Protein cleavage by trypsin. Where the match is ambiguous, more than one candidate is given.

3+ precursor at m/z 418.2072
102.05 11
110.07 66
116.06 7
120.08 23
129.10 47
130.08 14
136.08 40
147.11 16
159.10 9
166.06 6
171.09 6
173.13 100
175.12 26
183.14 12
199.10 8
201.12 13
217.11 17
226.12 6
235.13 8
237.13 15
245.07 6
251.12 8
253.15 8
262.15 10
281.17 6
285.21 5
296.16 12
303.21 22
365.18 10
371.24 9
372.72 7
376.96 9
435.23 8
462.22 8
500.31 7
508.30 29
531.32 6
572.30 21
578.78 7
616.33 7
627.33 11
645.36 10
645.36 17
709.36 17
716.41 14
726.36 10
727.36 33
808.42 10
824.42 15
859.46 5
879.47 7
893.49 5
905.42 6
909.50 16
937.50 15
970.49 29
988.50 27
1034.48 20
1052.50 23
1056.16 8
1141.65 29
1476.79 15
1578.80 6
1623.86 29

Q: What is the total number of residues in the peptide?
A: Peptide length = 10 residues.

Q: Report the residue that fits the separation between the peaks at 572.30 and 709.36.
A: The distance between the peaks is 137.06, which fits the residue mass of histidine (H), 137.06.

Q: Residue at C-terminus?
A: Arginine (R).

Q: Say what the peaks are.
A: 110.07 -> immonium H; 173.13 -> a2; 175.12 -> y1; 201.12 -> b2; 371.24 -> y3-CH4SO; 508.30 -> y4-CH4SO; 572.30 -> y4; 645.36 -> y5-CH4SO; 709.36 -> y5; 808.42 -> y6; 859.46 -> y7-CH4SO; 988.50 -> y8-CH4SO; 1034.48 -> y8-H2O; 1052.50 -> y8

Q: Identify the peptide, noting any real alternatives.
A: SIEDVHHLM[Oxidation]R (prob. 99%)

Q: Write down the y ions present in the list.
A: y1, y4, y5, y6 and y8.

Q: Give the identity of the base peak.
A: At m/z 173.13 the ion is a2, which denotes the first 2 residues (SI), charge 1+, minus CO.

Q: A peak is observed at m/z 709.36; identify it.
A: m/z 709.36 is labelled y5, which refers to the last 5 residues (HHLMR), charge 1+.

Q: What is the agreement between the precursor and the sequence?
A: Calculation gives m/z 418.2083, hence an error of -2.6 ppm.